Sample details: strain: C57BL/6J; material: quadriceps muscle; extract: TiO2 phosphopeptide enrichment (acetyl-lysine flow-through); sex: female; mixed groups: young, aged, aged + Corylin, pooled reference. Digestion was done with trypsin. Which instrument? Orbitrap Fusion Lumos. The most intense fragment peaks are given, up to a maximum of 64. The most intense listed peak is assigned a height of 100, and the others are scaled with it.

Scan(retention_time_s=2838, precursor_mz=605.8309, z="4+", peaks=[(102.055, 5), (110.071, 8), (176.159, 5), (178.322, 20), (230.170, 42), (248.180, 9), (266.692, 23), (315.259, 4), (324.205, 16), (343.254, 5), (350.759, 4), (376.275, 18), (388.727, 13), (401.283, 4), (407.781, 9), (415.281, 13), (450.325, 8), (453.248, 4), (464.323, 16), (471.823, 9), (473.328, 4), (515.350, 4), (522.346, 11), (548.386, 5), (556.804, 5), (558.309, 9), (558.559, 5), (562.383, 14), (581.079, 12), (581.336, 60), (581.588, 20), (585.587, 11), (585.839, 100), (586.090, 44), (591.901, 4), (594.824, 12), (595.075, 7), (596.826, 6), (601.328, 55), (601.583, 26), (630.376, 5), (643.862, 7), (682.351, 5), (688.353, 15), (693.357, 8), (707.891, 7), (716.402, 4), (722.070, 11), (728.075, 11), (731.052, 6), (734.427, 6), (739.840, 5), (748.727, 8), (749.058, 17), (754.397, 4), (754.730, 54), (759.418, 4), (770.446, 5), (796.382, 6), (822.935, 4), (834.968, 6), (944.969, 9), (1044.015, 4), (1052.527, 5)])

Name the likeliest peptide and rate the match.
{"[TMT6plex]-IK[TMT6plex]ELTY[Phospho]QTEEDRK[TMT6plex]": 0.99}

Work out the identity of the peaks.
Imm-E: 102.055
tag ion: 230.170
y2 2+: 266.692
a1: 315.259
y3 2+: 324.205
b1: 343.254
b2 2+: 350.759
y1: 376.275
y4 2+: 388.727
b3 2+: 415.281
y5 2+: 453.248
b4 2+: 471.823
y2-NH3: 515.350
b5 2+: 522.346
p-H3PO4 4+: 581.336
p-H3PO4 4+ isotope: 581.588
p-H2O 4+: 601.328
p-H2O 4+ isotope: 601.583
y3-NH3: 630.376
b6 2+: 643.862
b12 3+: 682.351
y12 3+: 693.357
b7 2+: 707.891
y9 2+: 739.840
y4-NH3: 759.418
y10 2+: 796.382
b9 2+: 822.935
b11 2+: 944.969